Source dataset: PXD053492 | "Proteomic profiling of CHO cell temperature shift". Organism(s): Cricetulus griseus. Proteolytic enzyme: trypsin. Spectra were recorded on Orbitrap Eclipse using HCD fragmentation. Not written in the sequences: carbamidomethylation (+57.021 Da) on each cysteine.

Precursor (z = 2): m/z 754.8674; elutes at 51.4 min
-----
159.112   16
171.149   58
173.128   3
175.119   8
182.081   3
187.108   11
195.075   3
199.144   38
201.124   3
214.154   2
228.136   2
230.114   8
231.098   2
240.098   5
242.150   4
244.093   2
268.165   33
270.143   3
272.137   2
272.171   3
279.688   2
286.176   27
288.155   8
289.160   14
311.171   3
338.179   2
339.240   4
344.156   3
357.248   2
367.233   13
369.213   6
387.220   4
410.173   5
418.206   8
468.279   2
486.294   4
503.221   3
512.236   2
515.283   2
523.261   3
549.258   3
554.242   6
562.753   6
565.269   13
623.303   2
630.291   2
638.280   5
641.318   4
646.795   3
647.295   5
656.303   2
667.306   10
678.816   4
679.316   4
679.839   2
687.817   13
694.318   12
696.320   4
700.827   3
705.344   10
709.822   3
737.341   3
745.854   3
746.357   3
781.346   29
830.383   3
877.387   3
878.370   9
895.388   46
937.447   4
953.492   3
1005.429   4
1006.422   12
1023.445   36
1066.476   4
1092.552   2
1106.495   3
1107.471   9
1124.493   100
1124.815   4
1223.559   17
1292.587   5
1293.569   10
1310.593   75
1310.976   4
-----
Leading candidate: VVSVTQNSEFENR
Posterior probability: 99%
Monoisotopic mass: 1507.7267 Da
Error: -4.3 ppm
Share of listed intensity explained: 83%
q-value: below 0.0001
Residues whose order the peaks leave open: none
Annotated peaks:
159.112 int VS-CO
171.149 a2+
173.128 int VT-CO
175.119 y1+
187.108 int VS
199.144 b2+
201.124 int VT
230.114 int TQ
244.093 int EN
268.165 b3-H2O+
270.143 int SVT-H2O
272.137 y2-NH3+
286.176 b3+
288.155 int SVT
289.160 y2+
344.156 int TQN
367.233 b4-H2O+
387.220 int VSVT
418.206 y3+
468.279 b5-H2O+
486.294 b5+
503.221 y8-H2O++
512.236 y8++
554.242 y9-NH3++
562.753 y9++
565.269 y4+
646.795 y11-H2O++
647.295 y11-NH3++
694.318 y5+
696.320 y12-H2O++
705.344 y12++
745.854 p-H2O++
746.357 p-NH3++
781.346 y6+
877.387 y7-H2O+
878.370 y7-NH3+
895.388 y7+
1005.429 y8-H2O+
1006.422 y8-NH3+
1023.445 y8+
1106.495 y9-H2O+
1107.471 y9-NH3+
1124.493 y9+
1223.559 y10+
1292.587 y11-H2O+
1293.569 y11-NH3+
1310.593 y11+